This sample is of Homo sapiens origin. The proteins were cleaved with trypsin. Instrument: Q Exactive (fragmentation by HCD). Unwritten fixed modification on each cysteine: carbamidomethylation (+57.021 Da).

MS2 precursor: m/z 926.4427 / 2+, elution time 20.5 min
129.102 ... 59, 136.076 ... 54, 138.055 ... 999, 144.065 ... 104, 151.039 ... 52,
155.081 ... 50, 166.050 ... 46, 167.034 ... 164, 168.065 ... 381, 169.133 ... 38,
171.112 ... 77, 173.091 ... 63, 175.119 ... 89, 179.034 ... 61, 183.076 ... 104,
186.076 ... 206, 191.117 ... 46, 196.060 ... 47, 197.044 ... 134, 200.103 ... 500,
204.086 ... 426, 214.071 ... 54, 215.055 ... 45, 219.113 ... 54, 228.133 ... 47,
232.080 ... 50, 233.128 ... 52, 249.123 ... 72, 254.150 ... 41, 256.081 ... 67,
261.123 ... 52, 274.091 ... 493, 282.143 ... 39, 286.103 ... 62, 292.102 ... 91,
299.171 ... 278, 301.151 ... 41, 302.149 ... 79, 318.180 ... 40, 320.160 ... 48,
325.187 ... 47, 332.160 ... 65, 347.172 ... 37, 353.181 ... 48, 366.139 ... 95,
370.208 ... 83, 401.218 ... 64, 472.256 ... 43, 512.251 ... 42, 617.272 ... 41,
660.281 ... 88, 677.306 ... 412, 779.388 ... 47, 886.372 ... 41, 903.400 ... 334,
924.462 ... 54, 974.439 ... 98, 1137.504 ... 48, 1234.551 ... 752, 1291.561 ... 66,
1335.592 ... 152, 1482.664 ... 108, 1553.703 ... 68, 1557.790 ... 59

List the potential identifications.
AQVAFTPYAPEPGSTCR
P(correct): 0.99

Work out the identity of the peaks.
136.076,imm. Y
175.119,y1
183.076,b2-NH3
200.103,b2
282.143,b3-NH3
299.171,b3
302.149,int. AFT-H2O
318.180,int. VAF
320.160,int. AFT
332.160,int. PYA
353.181,b4-NH3
370.208,b4
660.281,y6-NH3
677.306,y6
886.372,y8-NH3
903.400,y8
974.439,y9
1137.504,y10
1234.551,y11
1335.592,y12
1482.664,y13
1553.703,y14

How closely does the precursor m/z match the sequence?
Since the calculated m/z is 926.4383, the error works out to +4.7 ppm.

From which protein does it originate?
Tumor necrosis factor receptor superfamily member 1B (TNFRSF1B, P20333), residues 25 to 41.